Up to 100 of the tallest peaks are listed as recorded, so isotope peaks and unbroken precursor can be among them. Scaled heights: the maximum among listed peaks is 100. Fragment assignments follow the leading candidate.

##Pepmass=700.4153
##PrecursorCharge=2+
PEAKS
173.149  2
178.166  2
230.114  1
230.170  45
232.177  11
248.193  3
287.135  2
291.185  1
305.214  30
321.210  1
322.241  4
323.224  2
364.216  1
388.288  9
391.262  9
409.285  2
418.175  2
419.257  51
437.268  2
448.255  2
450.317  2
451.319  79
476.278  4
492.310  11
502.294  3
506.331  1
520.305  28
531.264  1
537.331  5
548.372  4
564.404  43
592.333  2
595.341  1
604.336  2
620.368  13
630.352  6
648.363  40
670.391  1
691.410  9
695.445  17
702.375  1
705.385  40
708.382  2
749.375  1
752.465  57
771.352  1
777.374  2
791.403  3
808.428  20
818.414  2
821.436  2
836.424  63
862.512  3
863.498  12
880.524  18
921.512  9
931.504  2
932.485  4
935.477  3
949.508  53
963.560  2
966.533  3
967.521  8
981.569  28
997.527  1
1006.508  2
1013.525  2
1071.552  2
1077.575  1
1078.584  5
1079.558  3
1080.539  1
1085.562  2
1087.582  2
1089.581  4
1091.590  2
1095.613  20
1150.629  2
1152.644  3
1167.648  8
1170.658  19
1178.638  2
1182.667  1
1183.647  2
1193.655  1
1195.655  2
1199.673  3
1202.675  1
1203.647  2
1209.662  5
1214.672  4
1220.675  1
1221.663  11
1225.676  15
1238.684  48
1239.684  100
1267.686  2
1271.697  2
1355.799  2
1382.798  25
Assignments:
451.319 y1 +K[+304.2071]
564.404 y2 +L
695.445 y3 +M
752.465 y4 +G
880.524 y5 +Q
981.569 y6 +T
419.257 b1 +[+304.2071]-N
520.305 b2 +T
648.363 b3 +Q
705.385 b4 +G
836.424 b5 +M
949.508 b6 +L
863.498 y5-NH3
963.560 y6-H2O
502.294 b2-H2O
630.352 b3-H2O
818.414 b5-H2O
931.504 b6-H2O
932.485 b6-NH3
391.262 a1
492.310 a2
620.368 a3
808.428 a5
921.512 a6
691.410 precursor-H2O++
230.114 TQ internal
287.135 TQG internal
418.175 TQGM internal
305.214 tag ion
Peptide: [+304.2071]-NTQGMLK[+304.2071] (confidence 0.99)
Calculated monoisotopic mass: 1398.8150 Da
Bond coverage: 6 of 6
From protein: Myosin-4 (Myh4, Q5SX39)
Neutral mass: 1398.816 Da
Order taken from the database: none

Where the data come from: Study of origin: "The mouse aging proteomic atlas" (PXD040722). Organism of origin: Mus musculus. Sample conditions: strain: C57BL/6J; genotype: wild type; mixed in run: ages 6, 15, 24 and 30 months. Protein cleavage by trypsin. The experiment used Orbitrap Fusion Lumos as its mass spectrometer.